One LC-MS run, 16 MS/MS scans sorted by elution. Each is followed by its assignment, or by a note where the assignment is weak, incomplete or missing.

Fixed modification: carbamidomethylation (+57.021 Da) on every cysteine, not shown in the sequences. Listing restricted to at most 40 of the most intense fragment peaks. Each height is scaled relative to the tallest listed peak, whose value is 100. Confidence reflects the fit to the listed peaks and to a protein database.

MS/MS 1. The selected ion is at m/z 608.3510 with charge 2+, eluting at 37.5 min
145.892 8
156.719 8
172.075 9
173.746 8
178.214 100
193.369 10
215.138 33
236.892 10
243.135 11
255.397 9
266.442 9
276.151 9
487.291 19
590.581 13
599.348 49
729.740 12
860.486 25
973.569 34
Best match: EILDKK[GG]VEK
Confidence: 0.50
Competing matches: EILDK[GG]KVEK (0.40); EILDKKVEK[GG] (0.10)
The peaks do not settle the modification site.
Fragment annotation for the leading candidate:
599.35	b5
973.57	y7
215.14	a2
860.49	y6
487.29	y7^2
243.14	b2
276.15	y2

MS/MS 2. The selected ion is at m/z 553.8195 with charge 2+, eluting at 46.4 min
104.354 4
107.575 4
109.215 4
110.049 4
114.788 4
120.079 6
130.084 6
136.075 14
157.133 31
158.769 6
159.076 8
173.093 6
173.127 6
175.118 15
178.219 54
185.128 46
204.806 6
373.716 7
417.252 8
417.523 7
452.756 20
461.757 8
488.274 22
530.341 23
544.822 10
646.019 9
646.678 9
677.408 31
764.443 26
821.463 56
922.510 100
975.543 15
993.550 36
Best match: IATGSFLK[GG]R
Confidence: 0.99
Fragment annotation:
922.51	y7
821.46	y6
185.13	b2
993.55	y8
157.13	a2
677.41	y4
764.44	y5
530.34	y3
488.27	y8-H2O^2
452.76	y7-H2O^2
975.54	y8-H2O
175.12	y1
417.25	y2
461.76	y7^2
159.08	int(TG)
373.72	y5-H2O^2
120.08	imm F
173.09	int(AT)

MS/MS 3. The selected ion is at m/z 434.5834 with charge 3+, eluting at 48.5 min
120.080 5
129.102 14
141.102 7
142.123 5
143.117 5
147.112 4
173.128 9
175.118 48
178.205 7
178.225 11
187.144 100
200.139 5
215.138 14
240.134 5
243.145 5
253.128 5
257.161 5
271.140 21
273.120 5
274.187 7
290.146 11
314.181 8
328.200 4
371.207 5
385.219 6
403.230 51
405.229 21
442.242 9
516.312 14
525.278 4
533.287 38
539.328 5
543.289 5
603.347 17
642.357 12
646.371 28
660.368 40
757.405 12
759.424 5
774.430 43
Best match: TIAK[GG]QIQMVR
Confidence: 0.99
Fragment annotation:
187.14	a2
175.12	y1
774.43	y6
533.29	y4
646.37	y5
405.23	y3
215.14	b2
757.41	y6-NH3
442.24	int(AK[GG]Q)
314.18	int(AK[GG])
274.19	y2
257.16	y2-NH3
371.21	int(K[GG]Q)

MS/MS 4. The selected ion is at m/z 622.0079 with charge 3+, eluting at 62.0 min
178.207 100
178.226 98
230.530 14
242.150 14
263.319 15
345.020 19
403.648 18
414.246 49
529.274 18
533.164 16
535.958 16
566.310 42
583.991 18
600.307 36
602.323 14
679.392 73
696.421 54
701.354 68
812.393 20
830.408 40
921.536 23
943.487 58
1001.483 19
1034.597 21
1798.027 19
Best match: RYFVLK[GG]LETADAPAR
Confidence: 0.99
Fragment annotation:
679.39	b5
701.35	y7
943.49	y9
414.25	y4
566.31	b4
830.41	y8
600.31	y6
921.54	b6
1034.60	b7
812.39	y8-H2O
529.27	y5

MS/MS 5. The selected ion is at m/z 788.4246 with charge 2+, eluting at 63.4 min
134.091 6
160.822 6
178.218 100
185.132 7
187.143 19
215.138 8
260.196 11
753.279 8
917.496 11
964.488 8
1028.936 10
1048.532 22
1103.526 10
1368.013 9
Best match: TLAK[GG]MVESQDVKI
Confidence: 0.90
Fragment annotation:
1048.53	y9
187.14	a2
260.20	y2
917.50	y8
215.14	b2

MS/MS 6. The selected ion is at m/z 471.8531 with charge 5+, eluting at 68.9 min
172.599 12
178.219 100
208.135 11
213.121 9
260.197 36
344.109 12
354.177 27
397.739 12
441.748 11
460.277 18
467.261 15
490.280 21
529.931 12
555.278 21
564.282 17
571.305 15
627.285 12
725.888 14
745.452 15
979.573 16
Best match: EK[GG]LCFLDKVEPHATIAEIK
Confidence: 0.90
Fragment annotation:
260.20	y2
354.18	b2-H2O
490.28	y9^2
460.28	y4
979.57	y9
745.45	y7
467.26	b3-H2O
725.89	y13^2
627.29	b4-H2O
441.75	y8^2

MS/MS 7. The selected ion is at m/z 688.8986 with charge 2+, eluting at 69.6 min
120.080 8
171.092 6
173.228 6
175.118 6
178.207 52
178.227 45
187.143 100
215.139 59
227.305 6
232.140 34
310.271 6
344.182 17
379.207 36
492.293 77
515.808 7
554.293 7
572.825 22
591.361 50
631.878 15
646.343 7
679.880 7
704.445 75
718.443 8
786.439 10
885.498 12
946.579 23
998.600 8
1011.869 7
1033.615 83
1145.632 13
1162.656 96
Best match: TLESK[GG]LVLFGR
Confidence: 0.99
Fragment annotation:
187.14	a2
1162.66	y9
1033.62	y8
492.29	y4
704.45	y6
215.14	b2
591.36	y5
379.21	y3
232.14	y2
946.58	y7
572.83	y9-H2O^2
344.18	b3
1145.63	y9-NH3
885.50	b7
786.44	b6
120.08	imm F
175.12	y1

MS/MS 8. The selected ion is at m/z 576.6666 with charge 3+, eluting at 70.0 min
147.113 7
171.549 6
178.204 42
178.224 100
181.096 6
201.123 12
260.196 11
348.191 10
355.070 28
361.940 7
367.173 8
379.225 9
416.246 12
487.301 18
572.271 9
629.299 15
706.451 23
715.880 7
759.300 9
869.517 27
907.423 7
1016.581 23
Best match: K[GG]QAAAKFYSFLVLK
Confidence: 0.55
Competing matches: KQAAAK[GG]FYSFLVLK (0.35)
The peaks do not settle the modification site.
Fragment annotation for the leading candidate:
869.52	y7
1016.58	y8
706.45	y6
260.20	y2
348.19	b6-NH3^2
147.11	y1

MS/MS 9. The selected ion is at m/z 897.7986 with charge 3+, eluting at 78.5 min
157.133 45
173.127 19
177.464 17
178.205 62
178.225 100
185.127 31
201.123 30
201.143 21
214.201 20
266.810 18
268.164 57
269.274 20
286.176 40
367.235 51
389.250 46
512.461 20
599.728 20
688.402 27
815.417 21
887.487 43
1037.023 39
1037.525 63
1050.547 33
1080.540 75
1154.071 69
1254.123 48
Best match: AITVFSPDGHLFQVEYAQEAVK[GG]K
Confidence: 0.75
Competing matches: AITVFSPDGHLFQVEYAQEAVKK[GG] (0.15)
The peaks do not settle the modification site.
Fragment annotation for the leading candidate:
1080.54	y18^2
1154.07	y19^2
1037.53	y17^2 iso1
268.16	b3-H2O
367.24	b4-H2O
1254.12	y21^2
389.25	y2
157.13	a2
887.49	y7
286.18	b3
1037.02	y17^2
1050.55	y8
185.13	b2
201.12	int(TV)
688.40	y5
173.13	int(TV-CO)

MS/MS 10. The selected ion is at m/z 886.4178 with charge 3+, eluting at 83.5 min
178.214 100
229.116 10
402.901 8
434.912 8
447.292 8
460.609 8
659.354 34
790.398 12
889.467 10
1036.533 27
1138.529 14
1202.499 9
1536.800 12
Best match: LDECEEAFQGTK[GG]VFVMPNGMLK
Confidence: 0.60
Fragment annotation:
659.35	y6
1036.53	y9
790.40	y7
229.12	b2
889.47	y8

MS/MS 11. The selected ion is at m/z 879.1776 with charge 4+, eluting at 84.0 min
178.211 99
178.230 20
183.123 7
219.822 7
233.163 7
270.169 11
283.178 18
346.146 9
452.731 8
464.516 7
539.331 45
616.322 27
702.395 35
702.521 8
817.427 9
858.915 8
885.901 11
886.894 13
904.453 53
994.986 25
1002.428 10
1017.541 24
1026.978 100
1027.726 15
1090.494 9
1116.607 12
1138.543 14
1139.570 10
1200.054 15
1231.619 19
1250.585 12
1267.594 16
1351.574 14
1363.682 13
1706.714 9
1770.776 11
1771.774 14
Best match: FLK[GG]SGDAAIVDMVPGKPM[Oxidation]CVESFSDYPPLGR
Confidence: 0.90
Fragment annotation:
1026.98	y18^2
904.45	b8
539.33	y5
702.40	y6
616.32	b11^2
994.99	y18-CH4SO^2
1017.54	b9
1231.62	b11
283.18	int(PGK)
1267.59	y11
1138.54	y10
1771.77	y15 iso1
1116.61	b10
1250.59	y11-NH3
270.17	y5^2
1770.78	y15
885.90	y15^2
346.15	int(VDM)
817.43	y7
452.73	b8^2
233.16	a2

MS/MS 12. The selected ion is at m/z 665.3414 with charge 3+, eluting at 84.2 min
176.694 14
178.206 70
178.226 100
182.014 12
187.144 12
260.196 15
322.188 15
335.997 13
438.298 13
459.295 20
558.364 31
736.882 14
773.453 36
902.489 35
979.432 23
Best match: SDK[GG]YIEELESQVAQLK
Confidence: 0.90
Fragment annotation:
773.45	y7
902.49	y8
558.36	y5
979.43	b7
459.30	y4
260.20	y2

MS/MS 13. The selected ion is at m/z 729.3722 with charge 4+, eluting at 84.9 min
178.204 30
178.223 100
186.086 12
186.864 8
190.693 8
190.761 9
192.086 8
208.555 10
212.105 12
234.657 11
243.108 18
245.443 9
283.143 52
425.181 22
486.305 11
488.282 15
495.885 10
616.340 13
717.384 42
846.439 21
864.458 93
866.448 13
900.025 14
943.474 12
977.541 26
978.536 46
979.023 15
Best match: FYNAGLAYCHSK[GG]LANILFTQELAR
Confidence: 0.90
Fragment annotation:
864.46	y7
283.14	a2
717.38	y6
977.54	y8
425.18	b3
846.44	y7-H2O
243.11	int(NAG)
488.28	y4
616.34	y5
186.09	int(NA)

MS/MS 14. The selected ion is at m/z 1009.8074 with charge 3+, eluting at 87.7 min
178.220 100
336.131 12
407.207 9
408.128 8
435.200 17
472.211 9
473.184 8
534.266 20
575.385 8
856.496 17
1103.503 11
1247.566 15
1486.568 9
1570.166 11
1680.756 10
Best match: [Gln->pyro-Glu]-QHSVVPSQIFELEDGTSSYK[GG]DFAMSK
Confidence: 0.55
Competing matches: [Gln->pyro-Glu]-QHSVVPSQIFELEDGTSSYKDFAMSK[GG] (0.05)
The peaks do not settle the modification site.
Fragment annotation for the leading candidate:
534.27	b5
435.20	b4
1247.57	y21^2
336.13	b3
1103.50	y8

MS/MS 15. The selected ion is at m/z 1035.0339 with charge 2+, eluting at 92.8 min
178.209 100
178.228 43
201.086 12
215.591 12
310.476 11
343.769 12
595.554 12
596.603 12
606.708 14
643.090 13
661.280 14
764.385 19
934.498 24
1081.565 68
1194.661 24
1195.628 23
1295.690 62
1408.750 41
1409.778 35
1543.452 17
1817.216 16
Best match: EAMTDIITLFGLSSNSK[GG]K
Confidence: 0.85
Competing matches: EAMTDIITLFGLSSNSKK[GG] (0.05)
The peaks do not settle the modification site.
Fragment annotation for the leading candidate:
1081.57	y9
1295.69	y11
1194.66	y10
934.50	y8
764.39	y6
661.28	b6
201.09	b2

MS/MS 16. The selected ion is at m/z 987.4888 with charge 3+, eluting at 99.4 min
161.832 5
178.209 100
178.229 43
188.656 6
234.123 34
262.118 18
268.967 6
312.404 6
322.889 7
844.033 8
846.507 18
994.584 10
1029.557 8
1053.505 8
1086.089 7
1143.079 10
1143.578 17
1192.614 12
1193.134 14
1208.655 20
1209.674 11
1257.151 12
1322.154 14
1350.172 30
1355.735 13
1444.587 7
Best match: NFGEEVDDESLKELFSQFGK[GG]TLSVK
Confidence: 0.90
Fragment annotation:
234.12	a2
1350.17	y23^2
1208.66	y10
262.12	b2
846.51	y7
1143.58	y19^2 iso1
1355.74	y11
1257.15	y21^2
1192.61	y20^2
1143.08	y19^2

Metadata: The biological material was derived from Homo sapiens. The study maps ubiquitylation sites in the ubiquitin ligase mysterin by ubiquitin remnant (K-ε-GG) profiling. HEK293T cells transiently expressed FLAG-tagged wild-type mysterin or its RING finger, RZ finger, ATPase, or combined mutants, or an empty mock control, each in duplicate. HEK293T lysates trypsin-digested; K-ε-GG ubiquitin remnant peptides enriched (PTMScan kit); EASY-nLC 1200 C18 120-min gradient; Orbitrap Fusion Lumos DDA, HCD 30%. Sample conditions: strain: HEK293T; material: cells; genotype: mysterin ATPase mutant (K2426A/K2775A) overexpression; extract: K-ε-GG ubiquitin remnant peptide enrichment. The protein sample was treated with trypsin for digestion. Measured on Orbitrap Fusion Lumos (HCD).